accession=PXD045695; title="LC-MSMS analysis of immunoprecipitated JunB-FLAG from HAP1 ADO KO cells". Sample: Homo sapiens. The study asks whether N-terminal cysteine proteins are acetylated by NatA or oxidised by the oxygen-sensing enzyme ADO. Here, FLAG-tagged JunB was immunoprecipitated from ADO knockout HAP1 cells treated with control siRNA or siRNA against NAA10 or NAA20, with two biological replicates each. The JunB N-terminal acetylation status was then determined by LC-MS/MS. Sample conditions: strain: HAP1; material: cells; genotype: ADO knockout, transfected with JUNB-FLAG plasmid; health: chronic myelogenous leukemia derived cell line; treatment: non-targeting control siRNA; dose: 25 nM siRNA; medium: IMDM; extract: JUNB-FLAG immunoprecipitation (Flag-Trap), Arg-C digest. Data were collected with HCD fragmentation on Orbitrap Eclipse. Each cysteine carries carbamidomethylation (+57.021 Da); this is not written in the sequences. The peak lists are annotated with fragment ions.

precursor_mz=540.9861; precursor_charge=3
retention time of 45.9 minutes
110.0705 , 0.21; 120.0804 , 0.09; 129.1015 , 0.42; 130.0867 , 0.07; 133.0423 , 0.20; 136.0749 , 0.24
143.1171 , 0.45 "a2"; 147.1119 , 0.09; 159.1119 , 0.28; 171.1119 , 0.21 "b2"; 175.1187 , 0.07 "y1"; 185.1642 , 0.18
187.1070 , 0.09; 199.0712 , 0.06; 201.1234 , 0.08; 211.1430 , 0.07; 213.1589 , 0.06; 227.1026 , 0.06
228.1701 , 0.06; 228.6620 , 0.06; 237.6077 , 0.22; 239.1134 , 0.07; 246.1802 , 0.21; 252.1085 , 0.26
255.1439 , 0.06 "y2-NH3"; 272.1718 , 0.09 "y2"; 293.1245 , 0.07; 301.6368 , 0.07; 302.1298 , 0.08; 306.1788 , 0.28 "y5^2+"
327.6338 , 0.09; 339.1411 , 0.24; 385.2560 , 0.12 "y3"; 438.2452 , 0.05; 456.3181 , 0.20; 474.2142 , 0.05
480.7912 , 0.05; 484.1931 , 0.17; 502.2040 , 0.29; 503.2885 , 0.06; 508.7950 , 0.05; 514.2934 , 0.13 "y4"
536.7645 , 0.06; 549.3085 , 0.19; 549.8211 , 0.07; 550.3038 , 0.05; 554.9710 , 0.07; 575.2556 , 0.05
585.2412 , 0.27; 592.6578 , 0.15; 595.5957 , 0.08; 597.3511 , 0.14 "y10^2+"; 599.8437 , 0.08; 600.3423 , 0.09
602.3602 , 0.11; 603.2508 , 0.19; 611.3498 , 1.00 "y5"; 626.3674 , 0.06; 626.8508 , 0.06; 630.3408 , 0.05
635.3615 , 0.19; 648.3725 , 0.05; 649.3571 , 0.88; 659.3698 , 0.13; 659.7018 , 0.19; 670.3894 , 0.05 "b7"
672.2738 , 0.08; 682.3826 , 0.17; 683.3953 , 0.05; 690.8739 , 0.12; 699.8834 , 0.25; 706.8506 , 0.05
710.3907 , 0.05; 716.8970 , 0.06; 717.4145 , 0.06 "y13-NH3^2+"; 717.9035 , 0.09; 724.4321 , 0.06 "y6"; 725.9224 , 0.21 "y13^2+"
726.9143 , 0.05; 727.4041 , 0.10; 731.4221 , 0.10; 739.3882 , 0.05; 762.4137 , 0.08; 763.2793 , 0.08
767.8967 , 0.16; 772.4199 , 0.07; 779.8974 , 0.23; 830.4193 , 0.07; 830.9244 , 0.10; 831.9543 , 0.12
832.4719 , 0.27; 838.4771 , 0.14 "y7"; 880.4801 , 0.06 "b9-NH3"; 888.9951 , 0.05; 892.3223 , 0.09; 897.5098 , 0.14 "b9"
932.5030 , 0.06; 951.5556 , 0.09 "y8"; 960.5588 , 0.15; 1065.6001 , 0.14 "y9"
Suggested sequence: AVSAVKNINLPEIPR
Assignment confidence: 99%
Modified residues: none; Chemical formula: C72H125N21O21; Calculated mass: 1619.9359 Da; Explained intensity: 25%; Precursor neutral mass: 1619.936 Da